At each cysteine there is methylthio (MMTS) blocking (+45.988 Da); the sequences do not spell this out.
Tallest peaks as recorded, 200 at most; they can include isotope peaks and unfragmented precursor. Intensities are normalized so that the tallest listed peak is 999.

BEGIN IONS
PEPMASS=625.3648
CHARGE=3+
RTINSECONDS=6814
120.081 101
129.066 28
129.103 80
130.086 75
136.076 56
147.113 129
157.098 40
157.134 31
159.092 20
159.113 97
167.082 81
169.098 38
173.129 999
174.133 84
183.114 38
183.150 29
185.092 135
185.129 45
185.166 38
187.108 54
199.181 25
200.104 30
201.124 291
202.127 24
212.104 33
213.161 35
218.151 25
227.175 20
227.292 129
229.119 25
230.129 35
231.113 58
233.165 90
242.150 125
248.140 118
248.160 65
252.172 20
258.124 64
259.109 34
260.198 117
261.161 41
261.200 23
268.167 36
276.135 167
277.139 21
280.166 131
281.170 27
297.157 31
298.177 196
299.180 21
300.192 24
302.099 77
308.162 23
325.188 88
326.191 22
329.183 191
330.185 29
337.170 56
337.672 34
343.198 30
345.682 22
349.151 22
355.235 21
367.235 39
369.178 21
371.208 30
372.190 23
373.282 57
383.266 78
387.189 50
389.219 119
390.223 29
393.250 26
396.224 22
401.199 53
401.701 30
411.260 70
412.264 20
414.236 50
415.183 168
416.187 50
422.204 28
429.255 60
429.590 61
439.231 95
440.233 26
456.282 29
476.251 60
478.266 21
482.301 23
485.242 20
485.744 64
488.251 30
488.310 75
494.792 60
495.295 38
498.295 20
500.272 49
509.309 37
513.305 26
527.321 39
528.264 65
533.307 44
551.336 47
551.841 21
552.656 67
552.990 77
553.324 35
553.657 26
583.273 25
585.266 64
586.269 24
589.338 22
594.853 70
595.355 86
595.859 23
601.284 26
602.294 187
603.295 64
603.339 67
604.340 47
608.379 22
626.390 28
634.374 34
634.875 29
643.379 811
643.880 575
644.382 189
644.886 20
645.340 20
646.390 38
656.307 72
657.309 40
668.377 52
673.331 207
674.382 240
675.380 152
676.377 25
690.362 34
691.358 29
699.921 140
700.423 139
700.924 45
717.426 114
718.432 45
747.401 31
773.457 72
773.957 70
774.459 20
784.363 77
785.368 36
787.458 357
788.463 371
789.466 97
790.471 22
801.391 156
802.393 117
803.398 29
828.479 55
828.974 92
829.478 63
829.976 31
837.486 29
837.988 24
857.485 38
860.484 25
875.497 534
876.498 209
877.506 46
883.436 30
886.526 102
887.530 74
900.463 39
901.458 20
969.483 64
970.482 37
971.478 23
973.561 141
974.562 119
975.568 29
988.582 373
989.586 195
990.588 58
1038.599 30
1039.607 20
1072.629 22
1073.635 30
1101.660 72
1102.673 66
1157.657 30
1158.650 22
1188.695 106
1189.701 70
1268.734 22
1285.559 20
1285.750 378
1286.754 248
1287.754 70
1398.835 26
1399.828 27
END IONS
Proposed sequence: SLQFLPSIISAALRETK (0.99)
Modifications: none; Calculated monoisotopic mass: 1873.0673 Da; Mass error: +2.8 ppm; Explained intensity: 62%; Bonds covered: 14 of 16; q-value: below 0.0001; Measured neutral mass: 1873.073 Da
Peak identities:
* 120.081 = imm(F)
* 129.103 = y1-18
* 130.086 = y1-17
* 147.113 = y1
* 157.098 = int PS-28
* 157.134 = int AL-28
* 167.082 = int PS-18
* 173.129 = a2
* 174.133 = a2 13C
* 183.114 = b2-18
* 185.092 = int PS
* 185.129 = int AL
* 199.181 = int II-28
* 201.124 = b2
* 202.127 = b2 13C
* 227.175 = int II
* 233.165 = int FL-28
* 242.150 = int LQ
* 248.140 = int QF-28
* 248.160 = y2
* 261.161 = int FL
* 276.135 = int QF
* 277.139 = int QF 13C
* 280.166 = int LPS-18
* 281.170 = int LPS-18 13C
* 298.177 = int LPS
* 299.180 = int LPS 13C
* 329.183 = b3
* 330.185 = b3 13C
* 343.198 = int ISAA
* 389.219 = int LQF
* 390.223 = int LQF 13C
* 411.260 = int LPSI
* 412.264 = int AALR
* 476.251 = b4
* 494.792 = y9^2+
* 495.295 = y9^2+ 13C
* 498.295 = int PSIIS
* 533.307 = y4
* 551.336 = y10^2+
* 551.841 = y10^2+ 13C
* 589.338 = b5
* 594.853 = y11^2+
* 595.355 = y11^2+ 13C
* 595.859 = y11^2+ 13C2
* 634.374 = y12-18^2+
* 634.875 = y12-18^2+ 13C
* 643.379 = y12^2+
* 643.880 = y12^2+ 13C
* 644.382 = y12^2+ 13C2
* 644.886 = y12^2+ 13C3
* 646.390 = y5
* 668.377 = b6-18
* 699.921 = y13^2+
* 700.423 = y13^2+ 13C
* 700.924 = y13^2+ 13C2
* 717.426 = y6
* 718.432 = y6 13C
* 773.457 = y14^2+
* 773.957 = y14^2+ 13C
* 774.459 = y14^2+ 13C2
* 788.463 = y7
* 789.466 = y7 13C
* 790.471 = y7 13C2
* 828.479 = y15-18^2+
* 828.974 = y15-17^2+
* 829.478 = y15-17^2+ 13C
* 829.976 = y15-17^2+ 13C2
* 837.486 = y15^2+
* 837.988 = y15^2+ 13C
* 857.485 = y8-18
* 875.497 = y8
* 876.498 = y8 13C
* 877.506 = y8 13C2
* 988.582 = y9
* 989.586 = y9 13C
* 990.588 = y9 13C2
* 1101.660 = y10
* 1102.673 = y10 13C
* 1157.657 = b11
* 1188.695 = y11
* 1189.701 = y11 13C
* 1268.734 = y12-17
* 1285.750 = y12
* 1286.754 = y12 13C
* 1287.754 = y12 13C2
* 1398.835 = y13
* 1399.828 = y13 13C

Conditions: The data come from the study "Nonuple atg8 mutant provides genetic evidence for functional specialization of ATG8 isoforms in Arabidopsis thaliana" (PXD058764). Sample origin: Arabidopsis thaliana. Conditions of this sample: strain: Col-0; material: seedlings, 7-day-old; extract: streptavidin pull-down of biotinylated proteins, on-bead trypsin digest. Enzyme: trypsin. Measured on Orbitrap Exploris 480 (HCD).